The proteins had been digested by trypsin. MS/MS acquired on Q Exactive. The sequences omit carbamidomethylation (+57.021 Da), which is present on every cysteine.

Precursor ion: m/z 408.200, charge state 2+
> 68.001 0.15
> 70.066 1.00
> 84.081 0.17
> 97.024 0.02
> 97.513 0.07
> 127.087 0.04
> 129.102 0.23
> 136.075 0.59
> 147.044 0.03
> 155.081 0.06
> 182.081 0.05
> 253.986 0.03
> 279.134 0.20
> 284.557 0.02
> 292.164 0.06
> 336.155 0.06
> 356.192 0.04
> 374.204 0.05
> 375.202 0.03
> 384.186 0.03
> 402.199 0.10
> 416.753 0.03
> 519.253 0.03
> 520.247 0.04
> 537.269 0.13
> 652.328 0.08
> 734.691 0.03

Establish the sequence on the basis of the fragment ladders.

The precursor, m/z 408.200 with charge state 2+, has neutral mass 814.385 Da.

With water plus a proton (19.018) as the starting point, the y ladder from the C-terminus reads:
y1 182.081: +163.063 = Y
y2 279.134: +97.053 = P
y3 336.155: +57.021 = G
y(n) 652.328: +316.173 = unidentified residues
MH+ - last y ion: 163.06 = Y

The b series is read from the N-terminus and starts from a proton (1.007):
b2 292.164: +291.157 = a gap that fits K + Y (order open)
b(n) 537.269: +245.105 = unidentified residues
Difference between MH+ less water and the last b ion: 260.11 = a gap that fits L/I + M(+15.99), or P + Y (order open)

Given the precursor mass, the b ion at 292.164 and the y ion at 652.328 break bonds that are 128.09 apart: K
Given the precursor mass, the b ion at 292.164 and the y ion at 336.155 break bonds that are 188.08 apart: a gap that fits G + M, or S + T (order open)

That gives YK{188.08}GPY; these steps do not settle the rest.

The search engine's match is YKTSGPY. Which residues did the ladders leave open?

- TS: calculated 188.080, observed 188.08
Calculated mass 814.386 Da; observed 814.385 Da.

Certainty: 99%
Fragment assignments:
70.066: immonium P
84.081: immonium K-NH3
127.087: int. GP-CO
136.075: immonium Y
155.081: int. GP
182.081: y1
279.134: y2
292.164: b2
336.155: y3
374.204: int. KTSG
375.202: b3-H2O
519.253: b5-H2O
537.269: b5
652.328: y6